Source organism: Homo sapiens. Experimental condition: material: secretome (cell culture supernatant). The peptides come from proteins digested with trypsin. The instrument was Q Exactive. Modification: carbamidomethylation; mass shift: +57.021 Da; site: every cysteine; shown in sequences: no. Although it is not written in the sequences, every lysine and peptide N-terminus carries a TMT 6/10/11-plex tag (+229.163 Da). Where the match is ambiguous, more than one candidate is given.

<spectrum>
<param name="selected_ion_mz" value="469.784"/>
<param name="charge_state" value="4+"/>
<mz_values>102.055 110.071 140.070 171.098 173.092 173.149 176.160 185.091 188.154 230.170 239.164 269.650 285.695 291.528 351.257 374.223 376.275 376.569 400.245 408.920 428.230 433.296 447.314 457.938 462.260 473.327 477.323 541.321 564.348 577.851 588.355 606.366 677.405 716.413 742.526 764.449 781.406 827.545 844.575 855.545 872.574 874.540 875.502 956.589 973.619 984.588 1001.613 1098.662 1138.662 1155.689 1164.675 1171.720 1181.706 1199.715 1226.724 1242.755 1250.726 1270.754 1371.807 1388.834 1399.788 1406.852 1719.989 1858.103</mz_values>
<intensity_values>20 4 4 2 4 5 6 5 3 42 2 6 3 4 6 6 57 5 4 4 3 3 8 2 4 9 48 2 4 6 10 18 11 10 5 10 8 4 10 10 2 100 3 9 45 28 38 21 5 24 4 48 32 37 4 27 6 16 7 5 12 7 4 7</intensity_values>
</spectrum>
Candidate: KREEPTAETK
Estimated probability: 0.99
Modified residues: only the fixed ones | Chemical formula: C73[13C]12H145N18[15N]3O25 | Monoisotopic mass: 1875.1034 Da | Species: Homo sapiens | Observed mass: 1875.107 Da | Residues whose order the peaks leave open: K1-E3
Explained peaks:
y1: 376.275
y2: 477.323
y2^2+: 239.164
y3: 606.366
y4: 677.405
y6: 875.502
b3: 872.574
b3^3+: 291.528
b4: 1001.613
b5: 1098.662
b6: 1199.715
b7: 1270.754
b8: 1399.788
y3-H2O: 588.355
b3-NH3: 855.545
b4-NH3: 984.588
b5-NH3^2+: 541.321
b6-H2O: 1181.706
a3: 844.575
a4: 973.619
a6: 1171.720
a7: 1242.755
a8: 1371.807
internal TA: 173.092
imm. E: 102.055
cleaved tag: 230.170